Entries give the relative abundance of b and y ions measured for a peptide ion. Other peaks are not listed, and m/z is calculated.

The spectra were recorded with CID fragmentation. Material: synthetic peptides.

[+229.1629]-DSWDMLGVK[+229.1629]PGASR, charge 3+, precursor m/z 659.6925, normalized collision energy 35
(345.1971, 7) b1
(390.2096, 1) y4
(422.7637, 4) y6 2+
(432.2292, 3) b2
(472.2979, 3) y7 2+
(487.2623, 24) y5
(500.8087, 10) y8 2+
(557.3507, 6) y9 2+
(618.3085, 3) b3
(622.8710, 100) y10 2+
(680.3845, 4) y11 2+
(733.3354, 55) b4
(745.9075, 56) b9 2+
(773.4241, 4) y12 2+
(816.9401, 22) y13 2+
(822.9446, 2) b11 2+
(844.5202, 9) y6
(858.4632, 3) b12 2+
(864.3759, 10) b5
(901.9792, 12) b13 2+
(943.5886, 2) y7
(977.4600, 5) b6
(1000.6101, 7) y8
(1034.4814, 5) b7
(1113.6942, 2) y9
(1133.5498, 3) b8

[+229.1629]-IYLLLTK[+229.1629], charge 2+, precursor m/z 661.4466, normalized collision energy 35
(343.2543, 40) b1
(376.2757, 29) y1
(477.3234, 64) y2
(506.3176, 54) b2
(590.4075, 72) y3
(619.4017, 65) b3
(703.4915, 68) y4
(732.4857, 75) b4
(816.5756, 53) y5
(845.5698, 49) b5
(946.6175, 18) b6
(979.6389, 100) y6

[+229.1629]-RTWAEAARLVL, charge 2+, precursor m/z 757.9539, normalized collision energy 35
(231.1703, 2) y2
(286.2000, 1) y5 2+
(344.2544, 16) y3
(386.2713, 11) b1
(437.2426, 4) b5 2+
(472.7612, 2) b6 2+
(487.3190, 2) b2
(500.3555, 4) y4
(508.2798, 5) b7 2+
(514.7980, 28) y9 2+
(565.3218, 31) y10 2+
(571.3926, 7) y5
(586.3303, 61) b8 2+
(642.4297, 73) y6
(673.3983, 6) b3
(692.4066, 100) b10 2+
(771.4723, 2) y7
(842.5094, 5) y8
(873.4780, 42) b5
(944.5151, 4) b6
(1015.5522, 5) b7
(1028.5887, 14) y9
(1129.6365, 30) y10
(1171.6533, 2) b8
(1284.7374, 2) b9

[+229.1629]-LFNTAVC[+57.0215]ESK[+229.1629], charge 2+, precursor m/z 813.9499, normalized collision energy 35
(343.2543, 50) b1
(376.2757, 24) y1
(463.3078, 71) y2
(490.3227, 37) b2
(592.3503, 24) y3
(604.3656, 45) b3
(705.4133, 43) b4
(752.3810, 100) y4
(776.4504, 63) b5
(851.4494, 58) y5
(875.5188, 69) b6
(922.4865, 58) y6
(1023.5342, 51) y7
(1035.5494, 18) b7
(1137.5771, 64) y8
(1164.5920, 47) b8
(1251.6241, 18) b9
(1284.6455, 84) y9

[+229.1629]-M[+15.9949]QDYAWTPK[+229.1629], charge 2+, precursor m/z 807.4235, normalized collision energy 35
(376.2757, 15) y1
(377.2056, 5) b1
(473.3285, 100) y2
(505.2642, 1) b2
(555.2951, 4) y7 2+
(574.3762, 22) y3
(620.2911, 32) b3
(760.4555, 20) y4
(783.3544, 8) b4
(831.4926, 12) y5
(854.3916, 14) b5
(994.5559, 72) y6
(1040.4708, 17) b6
(1109.5829, 6) y7
(1141.5186, 25) b7
(1237.6415, 6) y8
(1238.5713, 3) b8

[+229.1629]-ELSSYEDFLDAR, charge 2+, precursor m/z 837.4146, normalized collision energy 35
(246.1561, 28) y2
(359.2128, 15) b1
(361.1830, 2) y3
(472.2969, 11) b2
(558.2538, 4) y9 2+
(559.3289, 9) b3
(621.3355, 71) y5
(646.3609, 9) b4
(736.3624, 13) y6
(809.4243, 18) b5
(865.4050, 4) y7
(938.4669, 16) b6
(1028.4684, 5) y8
(1053.4938, 93) b7
(1115.5004, 9) y9
(1200.5623, 9) b8
(1202.5323, 14) y10
(1313.6462, 10) b9
(1315.6165, 14) y11
(1428.6732, 100) b10
(1499.7103, 5) b11